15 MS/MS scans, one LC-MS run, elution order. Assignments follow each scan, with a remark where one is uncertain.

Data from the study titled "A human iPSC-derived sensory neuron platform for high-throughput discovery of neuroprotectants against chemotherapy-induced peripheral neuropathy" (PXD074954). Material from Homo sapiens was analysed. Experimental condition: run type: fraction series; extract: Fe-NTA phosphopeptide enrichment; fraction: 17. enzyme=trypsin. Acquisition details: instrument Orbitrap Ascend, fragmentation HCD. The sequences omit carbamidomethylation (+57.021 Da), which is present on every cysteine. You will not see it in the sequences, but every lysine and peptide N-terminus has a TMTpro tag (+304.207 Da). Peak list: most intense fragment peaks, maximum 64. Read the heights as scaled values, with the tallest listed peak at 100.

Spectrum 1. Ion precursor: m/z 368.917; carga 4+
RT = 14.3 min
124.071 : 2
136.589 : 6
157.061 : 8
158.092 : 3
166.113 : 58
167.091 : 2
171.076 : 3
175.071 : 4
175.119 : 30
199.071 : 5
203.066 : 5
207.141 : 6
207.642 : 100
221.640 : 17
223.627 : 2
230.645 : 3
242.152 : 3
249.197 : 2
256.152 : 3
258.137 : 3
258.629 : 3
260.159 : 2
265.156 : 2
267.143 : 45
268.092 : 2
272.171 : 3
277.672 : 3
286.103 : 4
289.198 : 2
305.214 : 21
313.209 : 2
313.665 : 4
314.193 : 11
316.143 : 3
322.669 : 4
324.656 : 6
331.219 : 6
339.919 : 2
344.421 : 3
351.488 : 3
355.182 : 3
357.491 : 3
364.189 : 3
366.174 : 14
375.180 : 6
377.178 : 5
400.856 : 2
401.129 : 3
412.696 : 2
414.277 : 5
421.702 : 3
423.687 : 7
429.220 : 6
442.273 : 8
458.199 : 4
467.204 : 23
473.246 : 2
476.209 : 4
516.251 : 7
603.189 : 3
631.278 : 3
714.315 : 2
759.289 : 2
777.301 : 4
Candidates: {"HSDT(+79.97)DSDRR": "likely", "HS(+79.97)DTDSDRR": "long shot"}
Measured neutral mass: 1471.639 Da
Peak annotations (top candidate): 158.09: y1-NH3, 166.11: y2²⁺, 175.07: int. SD-CO, 175.12: y1, 203.07: int. SD, 221.64: b1²⁺, 223.63: y3²⁺, 256.15: b2-H2O²⁺, 258.14: y4-H2O²⁺, 258.63: y4-NH3²⁺, 265.16: b2²⁺, 267.14: y4²⁺, 305.21: cleaved tag, 313.21: y2-H2O, 313.67: b3-H2O²⁺, 314.19: y2-NH3, 316.14: y5-NH3²⁺, 322.67: b3²⁺, 324.66: y5²⁺, 331.22: y2, 344.42: precursor-H3PO4⁴⁺, 364.19: b4-H3PO4²⁺, 366.17: y6-H3PO4²⁺, 414.28: a1, 421.70: b5-H3PO4²⁺, 423.69: y7-H3PO4²⁺, 429.22: y3-NH3, 442.27: b1, 467.20: y8-H3PO4²⁺, 516.25: y4-NH3, 631.28: y5-NH3

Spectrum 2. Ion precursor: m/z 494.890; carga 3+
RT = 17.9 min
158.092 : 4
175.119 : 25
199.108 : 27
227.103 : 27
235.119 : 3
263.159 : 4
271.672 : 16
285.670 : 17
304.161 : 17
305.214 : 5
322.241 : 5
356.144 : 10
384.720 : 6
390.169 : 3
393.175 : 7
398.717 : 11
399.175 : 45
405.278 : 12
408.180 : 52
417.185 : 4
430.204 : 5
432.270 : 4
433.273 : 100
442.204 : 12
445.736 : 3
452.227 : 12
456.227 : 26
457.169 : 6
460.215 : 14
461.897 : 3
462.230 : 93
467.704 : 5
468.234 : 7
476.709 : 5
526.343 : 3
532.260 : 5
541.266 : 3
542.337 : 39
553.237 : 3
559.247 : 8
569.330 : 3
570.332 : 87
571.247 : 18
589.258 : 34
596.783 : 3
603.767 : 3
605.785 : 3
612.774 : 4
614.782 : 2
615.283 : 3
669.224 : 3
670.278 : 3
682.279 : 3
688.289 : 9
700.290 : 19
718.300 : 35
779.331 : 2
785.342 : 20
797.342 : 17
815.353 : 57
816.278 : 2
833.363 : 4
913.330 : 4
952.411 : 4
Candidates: {"QHPEESS(+79.97)ER": "likely", "QHPEES(+79.97)SER": "long shot"}
Measured neutral mass: 1481.648 Da
Peak annotations (top candidate): 158.09: y1-NH3, 175.12: y1, 199.11: int. PE-CO, 227.10: int. PE, 235.12: int. HP, 285.67: b2²⁺, 304.16: y2, 305.21: cleaved tag, 356.14: int. PEE, 398.72: b4²⁺, 405.28: a1, 408.18: y7-H3PO4²⁺, 433.27: b1, 457.17: y7²⁺, 460.22: y4-H3PO4, 462.23: precursor-H3PO4³⁺, 476.71: y8-H3PO4²⁺, 541.27: b7-H3PO4²⁺, 542.34: a2, 570.33: b2, 589.26: y5-H3PO4, 605.79: b8-H3PO4²⁺, 669.22: y5-H2O, 718.30: y6-H3PO4, 815.35: y7-H3PO4, 816.28: y6, 913.33: y7, 952.41: y8-H3PO4

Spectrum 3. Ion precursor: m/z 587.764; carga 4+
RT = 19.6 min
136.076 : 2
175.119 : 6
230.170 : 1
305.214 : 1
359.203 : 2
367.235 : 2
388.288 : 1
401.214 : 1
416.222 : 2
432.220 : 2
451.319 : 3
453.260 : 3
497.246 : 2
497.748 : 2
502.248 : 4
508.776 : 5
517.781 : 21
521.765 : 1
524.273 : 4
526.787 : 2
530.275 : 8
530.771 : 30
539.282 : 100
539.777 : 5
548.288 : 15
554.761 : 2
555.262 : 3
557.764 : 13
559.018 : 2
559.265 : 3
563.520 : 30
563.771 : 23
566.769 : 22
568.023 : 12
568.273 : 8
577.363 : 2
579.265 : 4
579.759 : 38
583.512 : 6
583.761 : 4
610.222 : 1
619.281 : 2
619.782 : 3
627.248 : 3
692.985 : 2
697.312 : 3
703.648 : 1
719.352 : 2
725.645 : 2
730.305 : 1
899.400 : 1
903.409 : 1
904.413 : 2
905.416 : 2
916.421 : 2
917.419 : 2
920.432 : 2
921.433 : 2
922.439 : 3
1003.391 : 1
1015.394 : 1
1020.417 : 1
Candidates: {"HS(+79.97)GSRSDEDRYQNGAER": "long shot", "HSGSRS(+79.97)DEDRYQNGAER": "long shot", "HSGS(+79.97)RSDEDRYQNGAER": "long shot"}
Measured neutral mass: 2347.027 Da
Peak annotations (top candidate): 136.08: imm(Y), 175.12: y1, 305.21: cleaved tag, 432.22: y4, 497.25: y8²⁺, 497.75: y8²⁺+i, 554.76: y9²⁺, 583.51: precursor-NH3⁴⁺, 583.76: precursor-NH3⁴⁺+i, 619.28: y10²⁺

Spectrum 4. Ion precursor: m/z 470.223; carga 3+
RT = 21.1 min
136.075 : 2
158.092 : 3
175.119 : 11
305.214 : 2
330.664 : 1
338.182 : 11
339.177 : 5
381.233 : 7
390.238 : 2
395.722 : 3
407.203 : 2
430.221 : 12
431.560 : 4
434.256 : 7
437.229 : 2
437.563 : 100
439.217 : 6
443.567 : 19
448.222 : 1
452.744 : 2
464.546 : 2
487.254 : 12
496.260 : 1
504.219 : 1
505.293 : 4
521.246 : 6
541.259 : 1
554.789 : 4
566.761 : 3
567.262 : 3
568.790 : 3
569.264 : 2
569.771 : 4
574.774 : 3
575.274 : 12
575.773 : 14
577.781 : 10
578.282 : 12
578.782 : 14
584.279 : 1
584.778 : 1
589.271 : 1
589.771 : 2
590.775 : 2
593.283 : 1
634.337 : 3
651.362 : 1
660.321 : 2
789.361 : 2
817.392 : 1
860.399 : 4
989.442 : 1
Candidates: {"EAERNS(+79.97)YR": "near certain"}
Modifications: phosphorylation on S6
Share of listed intensity explained: 55%
Measured neutral mass: 1407.647 Da
Peak annotations: 136.08: imm(Y), 158.09: y1-NH3, 175.12: y1, 305.21: cleaved tag, 338.18: y2, 339.18: y5-H3PO4²⁺, 395.72: b4²⁺, 407.20: y3-H3PO4, 434.26: b1, 437.56: precursor-H3PO4³⁺, 439.22: y7-H3PO4²⁺, 452.74: b5²⁺, 464.55: precursor-NH3³⁺, 487.25: b6-H3PO4²⁺, 505.29: b2, 521.25: y4-H3PO4, 568.79: b7-H3PO4²⁺, 634.34: b3

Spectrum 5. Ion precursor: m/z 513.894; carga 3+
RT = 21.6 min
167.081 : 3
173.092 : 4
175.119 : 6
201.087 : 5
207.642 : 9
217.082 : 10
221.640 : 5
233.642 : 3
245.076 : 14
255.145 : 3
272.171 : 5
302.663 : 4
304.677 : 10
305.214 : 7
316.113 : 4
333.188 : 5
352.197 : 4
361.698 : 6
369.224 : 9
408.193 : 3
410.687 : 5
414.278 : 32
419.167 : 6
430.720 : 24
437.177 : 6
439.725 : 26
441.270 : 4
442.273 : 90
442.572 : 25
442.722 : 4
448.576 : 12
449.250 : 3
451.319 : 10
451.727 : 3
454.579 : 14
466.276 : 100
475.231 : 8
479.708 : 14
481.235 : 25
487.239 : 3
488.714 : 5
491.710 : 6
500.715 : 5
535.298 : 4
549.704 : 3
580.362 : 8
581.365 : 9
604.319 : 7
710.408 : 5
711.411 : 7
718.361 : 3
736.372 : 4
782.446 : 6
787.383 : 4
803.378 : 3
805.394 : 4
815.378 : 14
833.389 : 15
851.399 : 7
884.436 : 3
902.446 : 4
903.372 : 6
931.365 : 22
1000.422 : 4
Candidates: {"HPS(+79.97)GGSS(+79.97)PPPR": "very likely", "HPS(+79.97)GGS(+79.97)SPPPR": "long shot"}
Modifications: phosphorylation on S3 and phosphorylation on S7
Share of listed intensity explained: 50%
Measured neutral mass: 1538.660 Da
Peak annotations (top candidate): 175.12: y1, 221.64: b1²⁺, 233.64: y4²⁺, 255.15: y2-NH3, 272.17: y2, 304.68: b3-H3PO4²⁺, 305.21: cleaved tag, 333.19: b4-H3PO4²⁺, 352.20: y3-NH3, 361.70: b5-H3PO4²⁺, 369.22: y3, 410.69: b5²⁺, 414.28: a1, 442.27: b1, 449.25: y4-NH3, 466.28: y4, 481.24: precursor-H3PO4³⁺, 488.71: b7-H3PO4²⁺, 500.72: y10-H3PO4²⁺, 535.30: y5-H3PO4, 549.70: y10²⁺, 736.37: y8-H3PO4, 903.37: y9-H3PO4, 1000.42: y10-H3PO4

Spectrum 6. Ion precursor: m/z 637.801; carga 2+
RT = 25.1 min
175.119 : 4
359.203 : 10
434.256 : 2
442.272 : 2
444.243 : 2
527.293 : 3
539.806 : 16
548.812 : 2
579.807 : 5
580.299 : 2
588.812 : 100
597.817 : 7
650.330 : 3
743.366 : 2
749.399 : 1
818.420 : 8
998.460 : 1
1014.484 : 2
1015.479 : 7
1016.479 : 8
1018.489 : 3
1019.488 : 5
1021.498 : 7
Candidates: {"ESEVS(+79.97)PSR": "near certain"}
Modifications: phosphorylation on S5
Share of listed intensity explained: 66%
Measured neutral mass: 1273.587 Da
Peak annotations: 175.12: y1, 359.20: y3, 434.26: b1, 527.29: y5-H3PO4, 588.81: precursor-H3PO4²⁺, 650.33: b3, 743.37: y7-H3PO4, 749.40: b4, 818.42: b5-H3PO4

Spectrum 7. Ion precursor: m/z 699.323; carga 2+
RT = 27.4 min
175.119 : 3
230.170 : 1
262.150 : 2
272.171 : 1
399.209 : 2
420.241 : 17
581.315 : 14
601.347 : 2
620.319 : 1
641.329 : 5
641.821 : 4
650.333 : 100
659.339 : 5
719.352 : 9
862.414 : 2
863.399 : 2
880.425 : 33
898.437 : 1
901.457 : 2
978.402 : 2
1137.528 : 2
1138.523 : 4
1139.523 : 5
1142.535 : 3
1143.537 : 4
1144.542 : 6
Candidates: {"DPSDLS(+79.97)HSR": "near certain"}
Modifications: phosphorylation on S6
Share of listed intensity explained: 79%
Measured neutral mass: 1396.631 Da
Peak annotations: 175.12: y1, 262.15: y2, 399.21: y3, 420.24: b1, 581.32: y5-H3PO4, 650.33: precursor-H3PO4²⁺, 719.35: b4, 880.43: y8-H3PO4, 901.46: b6-H3PO4, 978.40: y8

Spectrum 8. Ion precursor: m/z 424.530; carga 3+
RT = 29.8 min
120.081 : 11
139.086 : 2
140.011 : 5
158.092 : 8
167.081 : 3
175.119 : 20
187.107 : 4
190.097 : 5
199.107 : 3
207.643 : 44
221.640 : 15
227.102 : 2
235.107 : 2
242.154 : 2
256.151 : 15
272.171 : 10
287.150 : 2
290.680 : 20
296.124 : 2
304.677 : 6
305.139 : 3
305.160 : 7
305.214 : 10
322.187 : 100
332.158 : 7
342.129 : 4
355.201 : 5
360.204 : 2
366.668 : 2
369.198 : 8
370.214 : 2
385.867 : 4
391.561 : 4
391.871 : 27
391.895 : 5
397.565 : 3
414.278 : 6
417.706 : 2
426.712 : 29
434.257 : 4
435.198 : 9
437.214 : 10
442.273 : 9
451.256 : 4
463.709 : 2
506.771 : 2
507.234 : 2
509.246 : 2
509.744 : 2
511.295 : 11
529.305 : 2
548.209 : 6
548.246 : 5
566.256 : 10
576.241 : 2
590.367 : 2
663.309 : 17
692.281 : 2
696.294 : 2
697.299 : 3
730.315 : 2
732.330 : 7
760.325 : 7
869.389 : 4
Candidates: {"HS(+79.97)PEDFR": "near certain"}
Modifications: phosphorylation on S2
Share of listed intensity explained: 65%
Measured neutral mass: 1270.568 Da
Peak annotations: 120.08: imm(F), 158.09: y1-NH3, 175.12: y1, 199.11: int. PE-CO, 221.64: b1²⁺, 227.10: int. PE, 256.15: b2-H3PO4²⁺, 304.68: b3-H3PO4²⁺, 305.14: b2²⁺, 305.16: y2-NH3, 305.21: cleaved tag, 322.19: y2, 332.16: y5²⁺, 342.13: int. PED, 366.67: y6-H3PO4²⁺, 369.20: b4-H3PO4²⁺, 391.87: precursor-H3PO4³⁺, 414.28: a1, 426.71: b5-H3PO4²⁺, 437.21: y3, 442.27: b1, 511.30: b2-H3PO4, 548.25: y4-H2O, 566.26: y4, 663.31: y5, 732.33: y6-H3PO4

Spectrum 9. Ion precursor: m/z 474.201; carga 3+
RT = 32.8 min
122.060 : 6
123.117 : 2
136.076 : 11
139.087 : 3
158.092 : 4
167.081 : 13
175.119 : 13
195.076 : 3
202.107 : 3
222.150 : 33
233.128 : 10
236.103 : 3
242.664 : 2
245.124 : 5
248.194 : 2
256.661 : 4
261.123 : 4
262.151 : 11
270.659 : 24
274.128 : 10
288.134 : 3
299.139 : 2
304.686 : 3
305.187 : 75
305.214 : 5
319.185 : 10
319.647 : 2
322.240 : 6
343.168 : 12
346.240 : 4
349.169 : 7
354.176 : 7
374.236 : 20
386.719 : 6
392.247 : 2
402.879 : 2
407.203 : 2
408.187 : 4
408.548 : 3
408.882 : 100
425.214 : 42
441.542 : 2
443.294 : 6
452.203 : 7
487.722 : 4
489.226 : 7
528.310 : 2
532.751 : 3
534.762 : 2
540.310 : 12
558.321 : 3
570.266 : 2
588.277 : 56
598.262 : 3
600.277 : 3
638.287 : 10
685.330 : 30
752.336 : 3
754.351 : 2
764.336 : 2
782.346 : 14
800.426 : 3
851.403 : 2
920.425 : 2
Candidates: {"S(+79.97)PS(+79.97)PYYSR": "near certain"}
Modifications: phosphorylation on S1 and phosphorylation on S3
Share of listed intensity explained: 32%
Measured neutral mass: 1419.581 Da
Peak annotations: 136.08: imm(Y), 158.09: y1-NH3, 175.12: y1, 245.12: y2-NH3, 262.15: y2, 305.21: cleaved tag, 343.17: y5²⁺, 407.20: y3-H2O, 408.19: y3-NH3, 425.21: y3, 441.54: precursor-H3PO4³⁺, 570.27: y4-H2O, 588.28: y4, 638.29: b3-H3PO4, 685.33: y5, 754.35: y6-H3PO4, 851.40: y7-H3PO4

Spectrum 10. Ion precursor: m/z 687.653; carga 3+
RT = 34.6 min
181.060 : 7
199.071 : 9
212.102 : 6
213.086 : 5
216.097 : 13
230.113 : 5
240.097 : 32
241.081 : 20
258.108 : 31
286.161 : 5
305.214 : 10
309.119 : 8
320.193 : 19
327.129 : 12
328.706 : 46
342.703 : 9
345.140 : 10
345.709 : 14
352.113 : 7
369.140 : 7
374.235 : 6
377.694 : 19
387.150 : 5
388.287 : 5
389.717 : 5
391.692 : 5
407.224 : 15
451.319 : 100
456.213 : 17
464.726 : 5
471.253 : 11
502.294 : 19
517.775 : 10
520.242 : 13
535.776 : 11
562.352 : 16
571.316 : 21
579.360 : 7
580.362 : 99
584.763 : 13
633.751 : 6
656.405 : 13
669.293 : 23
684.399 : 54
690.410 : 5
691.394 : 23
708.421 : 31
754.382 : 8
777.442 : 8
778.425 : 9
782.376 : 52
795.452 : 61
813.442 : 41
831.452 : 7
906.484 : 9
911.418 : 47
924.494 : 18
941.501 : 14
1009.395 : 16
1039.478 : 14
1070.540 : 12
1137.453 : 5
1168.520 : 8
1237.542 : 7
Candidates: {"S(+79.97)QS(+79.97)IEQESQEK": "near certain"}
Modifications: phosphorylation on S1 and phosphorylation on S3
Share of listed intensity explained: 62%
Measured neutral mass: 2059.937 Da
Peak annotations: 216.10: int. SQ, 230.11: int. EQ-CO, 240.10: int. EQ-H2O, 258.11: int. EQ, 305.21: cleaved tag, 327.13: int. QES-H2O, 345.14: int. QES, 345.71: y3-H2O²⁺, 369.14: int. EQE-H2O, 387.15: int. EQE, 389.72: y4-NH3²⁺, 451.32: y1, 502.29: b2-H3PO4, 517.78: y6-H2O²⁺, 562.35: y2-H2O, 580.36: y2, 669.29: b3-H3PO4, 690.41: y3-H2O, 691.39: y3-NH3, 708.42: y3, 777.44: y4-H2O, 778.43: y4-NH3, 782.38: b4-H3PO4, 795.45: y4, 906.48: y5-H2O, 911.42: b5-H3PO4, 924.49: y5, 1009.40: b5, 1039.48: b6-H3PO4, 1137.45: b6, 1168.52: b7-H3PO4

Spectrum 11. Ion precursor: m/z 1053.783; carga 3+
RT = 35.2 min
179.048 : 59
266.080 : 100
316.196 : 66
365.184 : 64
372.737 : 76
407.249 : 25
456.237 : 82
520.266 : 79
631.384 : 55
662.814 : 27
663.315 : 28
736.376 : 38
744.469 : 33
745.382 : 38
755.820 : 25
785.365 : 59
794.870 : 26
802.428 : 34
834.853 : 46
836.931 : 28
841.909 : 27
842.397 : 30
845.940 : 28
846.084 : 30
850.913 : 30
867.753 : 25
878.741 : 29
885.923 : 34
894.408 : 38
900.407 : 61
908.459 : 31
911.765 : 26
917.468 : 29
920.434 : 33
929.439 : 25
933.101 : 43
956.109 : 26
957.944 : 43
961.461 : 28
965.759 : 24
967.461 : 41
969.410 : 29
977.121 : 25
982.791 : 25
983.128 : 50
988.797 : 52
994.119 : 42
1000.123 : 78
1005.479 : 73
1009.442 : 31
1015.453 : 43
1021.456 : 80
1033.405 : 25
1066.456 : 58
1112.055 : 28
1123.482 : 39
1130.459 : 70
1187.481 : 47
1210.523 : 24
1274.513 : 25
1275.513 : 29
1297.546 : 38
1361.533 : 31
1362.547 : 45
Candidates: {"SRT(+79.97)LS(+79.97)QSSESGTLSSGPPGHTM(+15.99)EVSC": "toss-up", "S(+79.97)RTLS(+79.97)QSSESGTLSSGPPGHTM(+15.99)EVSC": "toss-up"}
Measured neutral mass: 3158.327 Da
Peak annotations (top candidate): 179.05: y1, 266.08: y2, 316.20: b3-H3PO4²⁺, 365.18: b3²⁺, 372.74: b4-H3PO4²⁺, 456.24: b5-H3PO4²⁺, 520.27: b6-H3PO4²⁺, 631.38: b3-H3PO4, 744.47: b4-H3PO4, 850.91: b13-H3PO4²⁺, 969.41: y9-CH4SO, 1009.44: b5, 1033.41: y9, 1066.46: y10-CH4SO, 1123.48: y11-CH4SO, 1130.46: y10, 1187.48: y11, 1274.51: y12, 1275.51: y12+i, 1297.55: y13-CH4SO, 1361.53: y13, 1362.55: y13+i

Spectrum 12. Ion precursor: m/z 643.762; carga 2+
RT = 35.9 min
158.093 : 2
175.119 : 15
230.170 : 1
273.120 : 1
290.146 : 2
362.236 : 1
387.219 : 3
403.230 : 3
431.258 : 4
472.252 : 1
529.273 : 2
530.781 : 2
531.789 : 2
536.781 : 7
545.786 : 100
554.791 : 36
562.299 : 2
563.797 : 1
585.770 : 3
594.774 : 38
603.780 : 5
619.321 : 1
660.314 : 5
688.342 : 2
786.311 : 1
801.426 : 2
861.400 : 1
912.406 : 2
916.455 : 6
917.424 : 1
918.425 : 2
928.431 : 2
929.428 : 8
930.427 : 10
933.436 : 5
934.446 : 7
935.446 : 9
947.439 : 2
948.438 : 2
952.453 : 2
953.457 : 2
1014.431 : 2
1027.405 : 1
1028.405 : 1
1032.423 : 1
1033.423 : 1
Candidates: {"GS(+79.97)MGS(+79.97)LDR": "near certain"}
Modifications: phosphorylation on S2 and phosphorylation on S5
Share of listed intensity explained: 26%
Measured neutral mass: 1285.509 Da
Peak annotations: 158.09: y1-NH3, 175.12: y1, 273.12: y2-NH3, 290.15: y2, 362.24: b1, 403.23: y3, 431.26: b2-H3PO4, 472.25: y4-H3PO4, 529.27: y5-H3PO4, 562.30: b3-H3PO4, 594.77: precursor-H3PO4²⁺, 619.32: b4-H3PO4, 660.31: y6-H3PO4, 786.31: b5-H3PO4, 1014.43: b7-H3PO4

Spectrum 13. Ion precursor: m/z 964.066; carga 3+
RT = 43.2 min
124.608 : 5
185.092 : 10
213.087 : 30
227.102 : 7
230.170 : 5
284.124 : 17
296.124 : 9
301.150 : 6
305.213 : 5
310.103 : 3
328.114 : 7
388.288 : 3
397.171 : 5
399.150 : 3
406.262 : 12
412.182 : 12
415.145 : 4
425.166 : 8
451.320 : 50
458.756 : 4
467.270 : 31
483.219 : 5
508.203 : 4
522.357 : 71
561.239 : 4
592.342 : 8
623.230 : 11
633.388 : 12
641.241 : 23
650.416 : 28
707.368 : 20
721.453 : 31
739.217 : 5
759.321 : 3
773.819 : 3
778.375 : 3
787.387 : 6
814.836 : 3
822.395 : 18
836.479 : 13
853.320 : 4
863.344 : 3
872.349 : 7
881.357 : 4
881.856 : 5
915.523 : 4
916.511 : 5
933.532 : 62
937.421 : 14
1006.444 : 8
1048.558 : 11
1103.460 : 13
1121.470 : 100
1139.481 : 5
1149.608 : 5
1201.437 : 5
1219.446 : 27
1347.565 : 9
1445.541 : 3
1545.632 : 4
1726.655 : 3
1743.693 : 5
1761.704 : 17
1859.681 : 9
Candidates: {"TWDDDS(+79.97)DPES(+79.97)ETDPDAQAK": "very likely"}
Modifications: phosphorylation on S6 and phosphorylation on S10
Share of listed intensity explained: 79%
Measured neutral mass: 2889.176 Da
Peak annotations: 185.09: int. DP-CO, 213.09: int. DP, 227.10: int. PE, 284.12: int. PDA, 305.21: cleaved tag, 328.11: int. DPD, 399.15: int. DPDA, 406.26: b1, 412.18: int. PDAQ, 451.32: y1, 458.76: y6-NH3²⁺, 467.27: y6²⁺, 483.22: int. PDAQA, 522.36: y2, 592.34: b2, 633.39: y3-NH3, 650.42: y3, 707.37: b3, 721.45: y4, 739.22: int. PES(+79.97)ETD, 787.39: y12-H3PO4²⁺, 822.40: b4, 836.48: y5, 915.52: y6-H2O, 916.51: y6-NH3, 933.53: y6, 937.42: b5, 1006.44: b6-H3PO4, 1048.56: y7, 1121.47: b7-H3PO4, 1149.61: y8, 1201.44: b7-H2O, 1219.45: b7, 1347.57: b9-H3PO4, 1445.54: b9, 1859.68: b13-H3PO4

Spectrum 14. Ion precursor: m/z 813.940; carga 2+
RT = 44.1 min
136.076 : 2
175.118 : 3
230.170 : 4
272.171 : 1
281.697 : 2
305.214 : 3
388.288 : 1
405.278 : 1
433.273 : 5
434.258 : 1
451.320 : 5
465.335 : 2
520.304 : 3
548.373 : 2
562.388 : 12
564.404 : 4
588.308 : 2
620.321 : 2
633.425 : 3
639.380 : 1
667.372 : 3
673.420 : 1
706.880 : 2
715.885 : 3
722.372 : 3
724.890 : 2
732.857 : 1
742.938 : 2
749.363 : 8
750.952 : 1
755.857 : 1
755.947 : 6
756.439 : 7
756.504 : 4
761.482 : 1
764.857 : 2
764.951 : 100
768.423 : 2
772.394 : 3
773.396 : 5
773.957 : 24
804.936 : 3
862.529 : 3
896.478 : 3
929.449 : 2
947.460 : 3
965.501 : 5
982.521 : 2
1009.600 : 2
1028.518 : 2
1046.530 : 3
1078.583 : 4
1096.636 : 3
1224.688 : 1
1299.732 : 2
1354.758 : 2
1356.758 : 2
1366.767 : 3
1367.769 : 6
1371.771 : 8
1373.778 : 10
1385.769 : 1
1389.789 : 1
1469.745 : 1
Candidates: {"QSFTQS(+79.97)LK": "near certain"}
Modifications: phosphorylation on S6
Share of listed intensity explained: 49%
Measured neutral mass: 1625.865 Da
Peak annotations: 305.21: cleaved tag, 405.28: a1, 433.27: b1, 451.32: y1, 520.30: b2, 564.40: y2, 633.43: y3-H3PO4, 639.38: a3, 667.37: b3, 761.48: y4-H3PO4, 764.95: precursor-H3PO4²⁺, 768.42: b4, 804.94: precursor-H2O²⁺, 862.53: y5-H3PO4, 896.48: b5, 965.50: b6-H3PO4, 1009.60: y6-H3PO4, 1078.58: b7-H3PO4, 1096.64: y7-H3PO4

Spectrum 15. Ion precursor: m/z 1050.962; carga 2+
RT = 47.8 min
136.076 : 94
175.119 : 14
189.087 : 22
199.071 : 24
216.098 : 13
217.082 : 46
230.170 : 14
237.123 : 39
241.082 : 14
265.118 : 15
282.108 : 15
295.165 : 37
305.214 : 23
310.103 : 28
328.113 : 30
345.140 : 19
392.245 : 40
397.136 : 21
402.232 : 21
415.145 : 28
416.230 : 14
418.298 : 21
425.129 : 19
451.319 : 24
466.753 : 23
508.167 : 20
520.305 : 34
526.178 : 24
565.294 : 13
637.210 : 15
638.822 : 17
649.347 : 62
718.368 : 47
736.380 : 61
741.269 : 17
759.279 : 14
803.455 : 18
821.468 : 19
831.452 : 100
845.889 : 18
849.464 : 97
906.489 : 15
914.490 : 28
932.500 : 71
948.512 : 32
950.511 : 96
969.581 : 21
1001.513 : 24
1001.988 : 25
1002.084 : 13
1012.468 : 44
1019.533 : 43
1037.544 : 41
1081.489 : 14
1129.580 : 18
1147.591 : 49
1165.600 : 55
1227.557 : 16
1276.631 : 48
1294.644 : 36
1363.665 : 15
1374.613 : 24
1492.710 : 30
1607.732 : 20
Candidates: {"SQESLTSQES(+79.97)EDTYL": "likely", "SQESLTS(+79.97)QESEDTYL": "long shot", "SQESLTSQESEDT(+79.97)YL": "long shot"}
Measured neutral mass: 2099.909 Da
Peak annotations (top candidate): 136.08: imm(Y), 189.09: int. TS, 199.07: int. ES-H2O, 216.10: int. SQ, 217.08: int. ES, 237.12: int. TY-CO, 265.12: int. TY, 295.17: y2, 305.21: cleaved tag, 345.14: int. QES, 392.25: b1, 520.31: b2, 649.35: b3, 718.37: b4-H2O, 736.38: b4, 821.47: a5, 831.45: b5-H2O, 849.46: b5, 932.50: b6-H2O, 950.51: b6, 1019.53: b7-H2O, 1037.54: b7, 1147.59: b8-H2O, 1165.60: b8, 1276.63: b9-H2O, 1294.64: b9, 1363.67: b10-H3PO4, 1492.71: b11-H3PO4, 1607.73: b12-H3PO4